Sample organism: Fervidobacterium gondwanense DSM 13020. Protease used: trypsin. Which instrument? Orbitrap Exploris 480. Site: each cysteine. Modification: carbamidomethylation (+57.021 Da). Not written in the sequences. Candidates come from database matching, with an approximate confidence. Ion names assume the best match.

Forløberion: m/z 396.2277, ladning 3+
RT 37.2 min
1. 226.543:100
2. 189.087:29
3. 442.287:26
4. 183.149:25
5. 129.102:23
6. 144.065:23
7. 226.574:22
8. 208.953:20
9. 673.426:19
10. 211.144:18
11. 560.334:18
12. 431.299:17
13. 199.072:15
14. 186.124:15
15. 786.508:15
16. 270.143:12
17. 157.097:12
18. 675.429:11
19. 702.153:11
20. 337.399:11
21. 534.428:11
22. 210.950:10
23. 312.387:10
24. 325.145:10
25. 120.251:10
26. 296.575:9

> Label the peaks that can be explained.
431.299 (y4), 560.334 (y5 +E), 673.426 (y6 +L), 786.508 (y7 +L), 442.287 (y8++ +P), 129.102 (y1-H2O), 199.072 (b2-H2O), 189.087 (a2)

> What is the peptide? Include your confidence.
{"DTSPLLEVGKK": "99%"}

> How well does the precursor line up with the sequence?
The calculated m/z equals 396.2274; accordingly, the error equals +0.6 ppm.

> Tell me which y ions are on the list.
y4, y5, y6, y7 and y8.